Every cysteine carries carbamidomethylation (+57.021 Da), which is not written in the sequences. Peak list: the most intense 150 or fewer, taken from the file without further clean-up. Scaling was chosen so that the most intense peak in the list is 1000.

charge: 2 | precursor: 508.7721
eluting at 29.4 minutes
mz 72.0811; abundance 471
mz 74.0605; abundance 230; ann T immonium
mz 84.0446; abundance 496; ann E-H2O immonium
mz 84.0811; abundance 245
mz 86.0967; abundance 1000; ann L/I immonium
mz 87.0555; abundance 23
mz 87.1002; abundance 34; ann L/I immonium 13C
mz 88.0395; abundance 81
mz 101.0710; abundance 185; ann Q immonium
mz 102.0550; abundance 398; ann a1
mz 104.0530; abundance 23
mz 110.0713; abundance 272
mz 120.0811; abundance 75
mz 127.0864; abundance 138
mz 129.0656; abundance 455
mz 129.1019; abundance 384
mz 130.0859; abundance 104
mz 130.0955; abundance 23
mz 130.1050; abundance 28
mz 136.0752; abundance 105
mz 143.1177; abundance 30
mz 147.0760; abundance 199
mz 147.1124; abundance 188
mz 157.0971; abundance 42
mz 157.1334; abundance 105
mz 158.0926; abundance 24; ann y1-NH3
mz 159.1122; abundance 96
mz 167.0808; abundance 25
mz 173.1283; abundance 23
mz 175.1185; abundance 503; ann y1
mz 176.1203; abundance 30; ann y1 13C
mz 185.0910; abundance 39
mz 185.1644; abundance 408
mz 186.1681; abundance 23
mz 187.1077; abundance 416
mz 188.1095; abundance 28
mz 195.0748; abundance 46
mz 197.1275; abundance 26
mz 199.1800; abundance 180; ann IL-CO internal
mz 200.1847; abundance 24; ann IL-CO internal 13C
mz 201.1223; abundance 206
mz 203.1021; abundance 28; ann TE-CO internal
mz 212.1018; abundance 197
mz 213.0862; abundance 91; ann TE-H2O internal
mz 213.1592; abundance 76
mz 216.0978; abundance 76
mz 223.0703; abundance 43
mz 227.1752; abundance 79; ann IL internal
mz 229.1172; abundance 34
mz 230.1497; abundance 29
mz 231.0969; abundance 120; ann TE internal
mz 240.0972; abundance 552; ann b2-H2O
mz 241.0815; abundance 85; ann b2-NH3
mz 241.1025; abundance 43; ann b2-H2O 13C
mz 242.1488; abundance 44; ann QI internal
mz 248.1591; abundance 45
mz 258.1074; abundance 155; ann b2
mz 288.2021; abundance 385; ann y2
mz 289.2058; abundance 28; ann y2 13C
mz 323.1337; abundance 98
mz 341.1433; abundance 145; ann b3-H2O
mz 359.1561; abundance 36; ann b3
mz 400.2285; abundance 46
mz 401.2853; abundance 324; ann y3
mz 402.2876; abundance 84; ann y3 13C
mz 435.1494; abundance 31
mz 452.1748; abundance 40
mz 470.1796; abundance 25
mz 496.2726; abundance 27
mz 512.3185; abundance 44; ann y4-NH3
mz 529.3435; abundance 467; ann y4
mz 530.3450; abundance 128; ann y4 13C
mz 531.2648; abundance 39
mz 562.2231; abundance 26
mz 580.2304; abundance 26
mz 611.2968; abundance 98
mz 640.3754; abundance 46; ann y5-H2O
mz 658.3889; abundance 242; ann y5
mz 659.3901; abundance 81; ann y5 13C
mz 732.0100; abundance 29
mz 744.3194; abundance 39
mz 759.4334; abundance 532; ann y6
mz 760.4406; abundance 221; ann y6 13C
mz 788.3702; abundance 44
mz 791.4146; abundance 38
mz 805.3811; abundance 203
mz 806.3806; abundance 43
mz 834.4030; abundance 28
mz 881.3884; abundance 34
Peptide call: EQTEQILR
Reliability: near certain
Next best: nothing close
Theoretical neutral mass: 1015.5298 Da; Explained intensity: 55%; Cleavages seen: 6 of 7; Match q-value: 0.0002; Source protein: Trifunctional purine biosynthetic protein adenosine-3 (GART, P22102); Residues: 744-751; Measured neutral mass: 1015.530 Da

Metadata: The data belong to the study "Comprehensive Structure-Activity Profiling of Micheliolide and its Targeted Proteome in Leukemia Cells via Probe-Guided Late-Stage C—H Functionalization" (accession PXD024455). The sample under study is from Homo sapiens. Sample conditions: strain: M9-ENL1; material: cell lysate; extract: neutravidin pull-down with biotinylated micheliolide probe. Digest: trypsin. The peptide ions were fragmented by HCD; the mass spectrometer was Q Exactive Plus.